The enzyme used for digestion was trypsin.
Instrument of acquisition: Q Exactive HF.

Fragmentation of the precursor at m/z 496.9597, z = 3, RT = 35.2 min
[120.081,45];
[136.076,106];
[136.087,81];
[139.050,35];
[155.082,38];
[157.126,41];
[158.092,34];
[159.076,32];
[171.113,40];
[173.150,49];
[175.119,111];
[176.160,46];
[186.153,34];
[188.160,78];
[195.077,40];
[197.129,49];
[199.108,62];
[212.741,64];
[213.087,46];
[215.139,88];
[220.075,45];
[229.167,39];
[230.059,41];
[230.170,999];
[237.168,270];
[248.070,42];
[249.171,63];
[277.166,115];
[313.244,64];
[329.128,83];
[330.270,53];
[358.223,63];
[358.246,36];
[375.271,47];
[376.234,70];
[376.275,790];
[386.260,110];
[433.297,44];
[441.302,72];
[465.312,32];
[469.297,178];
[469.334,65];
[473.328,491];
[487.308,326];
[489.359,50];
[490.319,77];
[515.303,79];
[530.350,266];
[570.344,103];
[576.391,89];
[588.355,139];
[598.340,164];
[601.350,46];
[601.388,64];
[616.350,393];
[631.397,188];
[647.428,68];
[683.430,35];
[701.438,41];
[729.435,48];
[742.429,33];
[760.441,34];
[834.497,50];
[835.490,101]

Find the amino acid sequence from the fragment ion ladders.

The precursor m/z of 496.9597 at charge 3+ translates to a neutral mass of 1487.857 Da.

For the y series, read from the C-terminus and start from water plus a proton (19.018):
y1 376.275: +357.257 = K(+229.16)
y2 473.328: +97.053 = P
y3 530.350: +57.022 = G
y4 631.397: +101.047 = T
y5 760.441: +129.044 = E
MH+ exceeds the last y ion by 728.42, corresponding to a gap, not read here

The b-ion series, read from the N-terminus, with a start of 1.007 (one proton):
b2 487.308: +486.301 = a gap that fits E + K(+229.16) (order open)
b3 616.350: +129.042 = E
b4 729.435: +113.085 = L/I

Result: [gap 486.301]ELETGPK[TMT6plex], incomplete where a mass is shown. L stands for leucine or isoleucine, which have the same mass.

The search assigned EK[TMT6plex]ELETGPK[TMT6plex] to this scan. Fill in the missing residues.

486.301 Da is EK[TMT6plex], whose residues add up to 486.300.
Total: 1487.860 Da calculated, 1487.857 Da from the precursor.

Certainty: confident
Identified fragments:
cleaved tag 230.17
y1+ 376.28
y2+ 473.33
b3+ 616.35
b2+ 487.31
y2++ 237.17
y3+ 530.35
y4+ 631.40
b2-H2O+ 469.30
b3-H2O+ 598.34
a3+ 588.36
b4+ 729.44
a4+ 701.44
int GP 155.08
y5+ 760.44
y5-H2O+ 742.43
int TG 159.08